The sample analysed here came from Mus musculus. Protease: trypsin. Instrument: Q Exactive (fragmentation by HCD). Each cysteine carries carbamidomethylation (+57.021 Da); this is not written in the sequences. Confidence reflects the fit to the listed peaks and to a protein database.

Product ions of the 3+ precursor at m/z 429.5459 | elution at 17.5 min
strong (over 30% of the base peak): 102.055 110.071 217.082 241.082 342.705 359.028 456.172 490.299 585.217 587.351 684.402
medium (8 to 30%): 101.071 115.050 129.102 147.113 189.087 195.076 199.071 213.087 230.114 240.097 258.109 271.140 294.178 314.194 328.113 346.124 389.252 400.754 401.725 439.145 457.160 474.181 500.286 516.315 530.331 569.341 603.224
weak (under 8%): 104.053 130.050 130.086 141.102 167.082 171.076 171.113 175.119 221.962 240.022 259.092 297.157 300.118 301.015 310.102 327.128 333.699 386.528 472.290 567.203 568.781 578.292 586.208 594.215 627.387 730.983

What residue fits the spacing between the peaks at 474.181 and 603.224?
The gap is 129.043, which matches glutamate (E), residue mass 129.043.

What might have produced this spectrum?
QESEEPPTK[+114.0429]K (confidence 99%)

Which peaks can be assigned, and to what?
a1 (101.071); immonium E (102.055); y1-H2O (129.102); y1-NH3 (130.086); y1 (147.113); internal-ES-CO (189.087); internal-ES-H2O (199.071); internal-ES (217.082); a2 (230.114); b2-H2O (240.097); b2-NH3 (241.082); b2 (258.109); internal-EE (259.092); y4 2+ (294.178); b3-H2O (327.128); b3-NH3 (328.113); y5-H2O 2+ (333.699); y5 2+ (342.705); internal-ESE (346.124); y2 (389.252); b4-H2O (456.172); b4-NH3 (457.160); y3-H2O (472.290); b4 (474.181); y3 (490.299); y4-H2O (569.341); b5-H2O (585.217); y4 (587.351); b5 (603.224); y5 (684.402)

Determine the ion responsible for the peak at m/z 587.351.
mz=587.351; ion=y4; description=the last 4 residues (PTKK), charge 1+